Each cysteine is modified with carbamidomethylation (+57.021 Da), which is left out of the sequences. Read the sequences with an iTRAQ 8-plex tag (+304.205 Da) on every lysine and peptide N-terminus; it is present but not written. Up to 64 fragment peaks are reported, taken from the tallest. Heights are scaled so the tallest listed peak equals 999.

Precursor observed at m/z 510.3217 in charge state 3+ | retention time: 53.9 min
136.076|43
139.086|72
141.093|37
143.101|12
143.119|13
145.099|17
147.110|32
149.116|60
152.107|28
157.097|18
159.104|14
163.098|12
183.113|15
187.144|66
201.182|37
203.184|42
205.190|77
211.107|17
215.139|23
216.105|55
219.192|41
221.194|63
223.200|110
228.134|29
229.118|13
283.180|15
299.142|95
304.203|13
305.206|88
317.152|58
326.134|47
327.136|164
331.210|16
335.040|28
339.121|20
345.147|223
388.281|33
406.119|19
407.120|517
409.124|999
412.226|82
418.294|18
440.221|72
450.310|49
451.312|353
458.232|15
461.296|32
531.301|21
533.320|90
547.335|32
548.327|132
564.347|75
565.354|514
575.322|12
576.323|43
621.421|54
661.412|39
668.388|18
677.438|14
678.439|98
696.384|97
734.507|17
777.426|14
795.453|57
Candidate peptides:
#1 LDYVLGLK (prob. 90%)
PTMs: only the fixed ones; Monoisotopic mass: 1527.9486 Da; Precursor error: -3.5 ppm; Bonds covered: 6 of 7; Order taken from the database: G6-L7
Matched peaks:
136.076|43 [imm Y]
139.086|72 [n/a]
141.093|37 [n/a]
143.101|12 [n/a]
143.119|13 [n/a]
145.099|17 [n/a]
147.110|32 [n/a]
149.116|60 [n/a]
152.107|28 [n/a]
157.097|18 [n/a]
159.104|14 [n/a]
163.098|12 [n/a]
183.113|15 [n/a]
187.144|66 [n/a]
201.182|37 [n/a]
203.184|42 [n/a]
205.190|77 [n/a]
211.107|17 [n/a]
215.139|23 [n/a]
216.105|55 [n/a]
219.192|41 [n/a]
221.194|63 [n/a]
223.200|110 [n/a]
228.134|29 [n/a]
229.118|13 [n/a]
283.180|15 [n/a]
299.142|95 [n/a]
304.203|13 [n/a]
305.206|88 [n/a]
317.152|58 [n/a]
326.134|47 [n/a]
327.136|164 [n/a]
331.210|16 [n/a]
335.040|28 [n/a]
339.121|20 [n/a]
345.147|223 [n/a]
388.281|33 [n/a]
406.119|19 [n/a]
407.120|517 [n/a]
409.124|999 [n/a]
412.226|82 [n/a]
418.294|18 [b1]
440.221|72 [n/a]
450.310|49 [n/a]
451.312|353 [y1]
458.232|15 [n/a]
461.296|32 [n/a]
531.301|21 [n/a]
533.320|90 [b2]
547.335|32 [y7-H2O^2+]
548.327|132 [n/a]
564.347|75 [n/a]
565.354|514 [n/a]
575.322|12 [n/a]
576.323|43 [n/a]
621.421|54 [y3]
661.412|39 [n/a]
668.388|18 [a3]
677.438|14 [n/a]
678.439|98 [n/a]
696.384|97 [b3]
734.507|17 [y4]
777.426|14 [n/a]
795.453|57 [b4]

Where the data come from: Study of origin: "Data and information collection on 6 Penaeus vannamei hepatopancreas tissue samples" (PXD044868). Taxonomy: Penaeus vannamei. Recorded for this sample: material: hepatopancreas; treatment: white spot syndrome virus infection; time: 12 h post infection. The sample was digested using trypsin. Run on Q Exactive HF.